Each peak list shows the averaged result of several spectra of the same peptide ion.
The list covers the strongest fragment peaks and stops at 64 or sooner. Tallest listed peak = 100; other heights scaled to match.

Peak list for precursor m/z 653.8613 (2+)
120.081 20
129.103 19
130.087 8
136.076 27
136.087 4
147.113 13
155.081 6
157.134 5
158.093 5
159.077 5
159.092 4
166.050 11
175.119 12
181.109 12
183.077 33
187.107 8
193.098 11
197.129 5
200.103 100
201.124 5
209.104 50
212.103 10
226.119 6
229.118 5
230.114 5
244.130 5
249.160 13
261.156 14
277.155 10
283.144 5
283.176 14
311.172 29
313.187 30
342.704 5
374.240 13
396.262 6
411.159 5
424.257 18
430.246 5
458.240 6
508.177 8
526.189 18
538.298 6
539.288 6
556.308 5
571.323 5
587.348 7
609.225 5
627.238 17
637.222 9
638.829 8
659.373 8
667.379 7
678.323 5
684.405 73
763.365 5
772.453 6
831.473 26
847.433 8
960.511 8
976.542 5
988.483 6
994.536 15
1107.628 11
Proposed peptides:
#1 AQLYFPGGVINK - very high
Molecular formula: C62H95N15O16
Matched intensity: 62%
Bond coverage: 8 of 11
Protein match: Exopolyphosphatase (ppx, P0AFL6)
Position in protein: 173-184
Stretches of unproven order: A1-Q2, G7-V9
What each peak is: 147.11: y1+, 261.16: y2+, 374.24: y3+, 587.35: y6+, 684.41: y7+, 342.70: y7++, 831.47: y8+, 994.54: y9+, 1107.63: y10+, 200.10: b2+, 313.19: b3+, 129.10: y1-H2O+, 130.09: y1-NH3+, 244.13: y2-NH3+, 667.38: y7-NH3+, 183.08: b2-NH3+, 458.24: b4-H2O+, 155.08: PG internal, 212.10: PGG internal, 249.16: LY-CO internal, 277.16: LY internal, 311.17: PGGV internal, 424.26: PGGVI internal, 538.30: PGGVIN internal, 120.08: immonium F, 136.08: immonium Y

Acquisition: Organism(s): Escherichia coli. Precursors were fragmented using HCD.